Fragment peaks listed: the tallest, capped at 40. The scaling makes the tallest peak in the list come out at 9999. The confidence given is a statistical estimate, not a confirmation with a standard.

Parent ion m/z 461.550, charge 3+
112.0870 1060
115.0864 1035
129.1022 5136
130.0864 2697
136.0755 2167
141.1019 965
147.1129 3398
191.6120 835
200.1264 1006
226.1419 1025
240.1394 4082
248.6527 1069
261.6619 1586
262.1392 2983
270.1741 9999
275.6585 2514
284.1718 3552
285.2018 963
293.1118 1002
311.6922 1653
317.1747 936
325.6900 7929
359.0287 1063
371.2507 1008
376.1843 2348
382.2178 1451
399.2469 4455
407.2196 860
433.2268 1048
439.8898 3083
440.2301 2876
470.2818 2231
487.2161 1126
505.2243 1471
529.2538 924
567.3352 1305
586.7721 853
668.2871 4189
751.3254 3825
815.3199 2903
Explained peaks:
m/z 147.1129: y1
m/z 262.1392: y2
m/z 376.1843: y3
m/z 505.2243: y4
m/z 668.2871: y5
m/z 815.3199: y6
m/z 285.2018: b2
m/z 399.2469: b3
m/z 200.1264: b3 2+
m/z 248.6527: b4 2+
m/z 567.3352: b5
m/z 284.1718: b5 2+
m/z 129.1022: y1-H2O
m/z 130.0864: y1-NH3
m/z 487.2161: y4-H2O
m/z 751.3254: y6-CH4SO
m/z 382.2178: b3-NH3
m/z 191.6120: b3-NH3 2+
m/z 240.1394: b4-NH3 2+
m/z 275.6585: b5-NH3 2+
m/z 371.2507: a3
m/z 439.8898: prec-CH4SO 3+
m/z 293.1118: int YE
m/z 112.0870: R-NH3 immonium
m/z 136.0755: Y immonium
Top candidate: RKNPAM[+15.9949]YENDK at M+1
Probability correct: 70%
Other candidates: another sequence or form (30%)
Neutral mass: 1381.628 Da (M+1 peak)

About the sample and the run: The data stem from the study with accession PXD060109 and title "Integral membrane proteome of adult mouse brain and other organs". This one is from Mus musculus. Sample conditions: genotype: wild type; material: skeletal muscle; extract: integral membrane fraction (carbonate-extracted); time: adult. The peptides result from digestion with trypsin.